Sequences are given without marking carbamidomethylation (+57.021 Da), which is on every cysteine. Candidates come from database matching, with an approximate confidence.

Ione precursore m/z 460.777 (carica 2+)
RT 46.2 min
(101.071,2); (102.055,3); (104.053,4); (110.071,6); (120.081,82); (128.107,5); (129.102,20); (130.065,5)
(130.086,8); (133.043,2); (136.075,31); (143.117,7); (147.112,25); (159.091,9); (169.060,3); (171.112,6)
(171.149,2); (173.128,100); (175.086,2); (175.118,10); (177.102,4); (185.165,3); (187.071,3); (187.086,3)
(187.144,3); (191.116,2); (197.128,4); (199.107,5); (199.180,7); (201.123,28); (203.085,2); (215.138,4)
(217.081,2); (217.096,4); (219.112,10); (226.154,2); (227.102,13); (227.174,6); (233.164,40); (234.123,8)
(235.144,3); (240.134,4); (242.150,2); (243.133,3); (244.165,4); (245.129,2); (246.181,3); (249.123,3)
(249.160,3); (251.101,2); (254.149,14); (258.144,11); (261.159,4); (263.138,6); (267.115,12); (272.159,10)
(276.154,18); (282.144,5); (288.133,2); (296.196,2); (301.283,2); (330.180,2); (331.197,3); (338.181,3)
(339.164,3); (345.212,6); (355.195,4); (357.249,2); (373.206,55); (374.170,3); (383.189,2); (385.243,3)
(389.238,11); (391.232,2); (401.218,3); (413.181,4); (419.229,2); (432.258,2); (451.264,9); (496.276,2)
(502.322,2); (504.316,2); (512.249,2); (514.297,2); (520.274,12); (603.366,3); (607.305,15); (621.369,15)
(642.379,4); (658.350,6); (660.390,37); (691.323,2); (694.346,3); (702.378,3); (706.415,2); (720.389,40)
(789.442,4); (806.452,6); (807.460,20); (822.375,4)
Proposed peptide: LFGTIIEK, 0.99
Modifications: none
Calculated mass: 919.5379 Da
Intensity explained: 36%
Backbone bonds with an ion: 7 of 7
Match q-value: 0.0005
Observed mass: 919.539 Da
Residues whose order the peaks leave open: none
Peaks accounted for: {"E immonium": 102.055, "F immonium": 120.081, "y1-H2O": 129.102, "y1-NH3": 130.086, "y1": 147.112, "a2": 233.164, "int. GTI-H2O": 254.149, "y2-H2O": 258.144, "b2": 261.159, "int. GTI": 272.159, "y2": 276.154, "int. GTII": 385.243, "y3": 389.238, "a4": 391.232, "b4-H2O": 401.218, "b4": 419.229, "y4": 502.322, "b5-H2O": 514.297, "y5": 603.366, "y6-H2O": 642.379, "y6": 660.390, "y7-H2O": 789.442, "y7": 807.460}

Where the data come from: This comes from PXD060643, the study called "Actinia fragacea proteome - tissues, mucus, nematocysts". organism=Actinia fragacea. Sample details: material: nematocysts; extract: SDT buffer protein extract, trypsin digest. Proteins were proteolysed with trypsin. The spectra were recorded on Q Exactive HF.